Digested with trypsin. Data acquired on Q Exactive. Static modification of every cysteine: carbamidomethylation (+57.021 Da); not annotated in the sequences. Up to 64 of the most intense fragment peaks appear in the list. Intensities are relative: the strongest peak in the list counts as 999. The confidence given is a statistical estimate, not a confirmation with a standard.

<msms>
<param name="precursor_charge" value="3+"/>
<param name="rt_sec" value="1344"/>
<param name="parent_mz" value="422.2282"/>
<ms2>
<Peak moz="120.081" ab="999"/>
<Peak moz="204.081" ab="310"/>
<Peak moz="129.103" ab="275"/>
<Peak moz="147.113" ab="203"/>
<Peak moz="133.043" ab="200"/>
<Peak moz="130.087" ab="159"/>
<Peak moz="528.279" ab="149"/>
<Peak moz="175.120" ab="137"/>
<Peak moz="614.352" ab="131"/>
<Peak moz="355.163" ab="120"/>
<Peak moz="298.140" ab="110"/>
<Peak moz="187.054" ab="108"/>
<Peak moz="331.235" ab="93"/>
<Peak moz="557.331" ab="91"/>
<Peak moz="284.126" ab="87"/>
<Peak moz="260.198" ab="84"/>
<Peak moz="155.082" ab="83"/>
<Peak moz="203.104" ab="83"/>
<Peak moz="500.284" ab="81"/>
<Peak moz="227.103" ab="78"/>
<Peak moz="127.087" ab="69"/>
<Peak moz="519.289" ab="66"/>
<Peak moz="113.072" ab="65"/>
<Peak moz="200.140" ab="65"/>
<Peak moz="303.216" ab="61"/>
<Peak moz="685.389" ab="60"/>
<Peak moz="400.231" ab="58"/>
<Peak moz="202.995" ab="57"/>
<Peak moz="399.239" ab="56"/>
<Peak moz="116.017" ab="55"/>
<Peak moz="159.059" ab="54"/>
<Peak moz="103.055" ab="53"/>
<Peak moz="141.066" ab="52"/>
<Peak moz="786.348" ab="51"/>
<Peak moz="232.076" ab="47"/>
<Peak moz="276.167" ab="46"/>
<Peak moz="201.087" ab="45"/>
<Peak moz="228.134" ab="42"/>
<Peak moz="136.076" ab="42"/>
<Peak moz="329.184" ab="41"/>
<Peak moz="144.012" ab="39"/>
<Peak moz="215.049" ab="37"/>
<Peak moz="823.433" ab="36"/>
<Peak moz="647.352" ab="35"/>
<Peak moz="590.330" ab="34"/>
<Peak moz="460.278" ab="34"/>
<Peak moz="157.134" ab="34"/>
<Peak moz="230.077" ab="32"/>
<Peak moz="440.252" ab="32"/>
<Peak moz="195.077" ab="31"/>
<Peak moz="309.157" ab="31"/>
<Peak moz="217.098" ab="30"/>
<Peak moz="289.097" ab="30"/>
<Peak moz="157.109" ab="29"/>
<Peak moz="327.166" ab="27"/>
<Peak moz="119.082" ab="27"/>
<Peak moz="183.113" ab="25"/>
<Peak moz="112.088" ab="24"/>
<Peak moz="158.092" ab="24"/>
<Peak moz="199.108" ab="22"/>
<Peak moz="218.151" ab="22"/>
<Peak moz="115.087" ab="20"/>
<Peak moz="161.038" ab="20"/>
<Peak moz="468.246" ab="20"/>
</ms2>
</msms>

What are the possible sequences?
RLEEFASEKR
P(correct): 0.99

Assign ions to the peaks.
112.088 imm R-NH3, 120.081 imm F, 127.087 b2-NH3²⁺, 157.109 y1-H2O, 158.092 y1-NH3, 175.120 y1, 303.216 y2, 399.239 b3, 500.284 a4, 519.289 y4, 528.279 b4, 590.330 y5

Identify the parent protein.
Methyl-accepting chemotaxis protein (HMPREF9195_00247, A0AA87NN39, Treponema medium), residues 93 to 102.

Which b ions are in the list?
b3 and b4.